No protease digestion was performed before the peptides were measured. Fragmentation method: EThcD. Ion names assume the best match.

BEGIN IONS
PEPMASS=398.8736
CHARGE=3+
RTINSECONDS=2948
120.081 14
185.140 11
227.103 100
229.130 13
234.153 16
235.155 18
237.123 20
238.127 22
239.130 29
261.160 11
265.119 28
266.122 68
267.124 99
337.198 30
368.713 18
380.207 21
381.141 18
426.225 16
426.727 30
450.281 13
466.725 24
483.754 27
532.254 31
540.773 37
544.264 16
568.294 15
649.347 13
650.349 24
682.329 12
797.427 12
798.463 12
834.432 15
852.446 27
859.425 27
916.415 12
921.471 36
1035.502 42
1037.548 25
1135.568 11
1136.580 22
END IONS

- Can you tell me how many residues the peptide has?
  It has 9 residues.

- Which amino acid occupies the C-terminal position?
  Leucine or isoleucine, L/I.

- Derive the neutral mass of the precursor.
  Computed: 1193.599 Da. Method: (m/z − 1.00728) × 3.

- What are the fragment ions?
  859.425 = z7 | 532.254 = b8++ | 337.198 = c2 +YR | 450.281 = c3 +L | 852.446 = c6 +MRD | 426.727 = c6++ | 483.754 = c7++ +N | 540.773 = c8++ +N | 466.725 = b7-NH3++

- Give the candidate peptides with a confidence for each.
  YRLMRDNNL, probability 98%

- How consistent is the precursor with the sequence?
  The error is +1.2 ppm relative to the theoretical m/z of 398.8731.

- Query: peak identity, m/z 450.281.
  It is c3 at m/z 450.281: the first 3 residues (YRL), charge 1+.

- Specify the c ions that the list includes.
  c2, c3, c6, c7 and c8.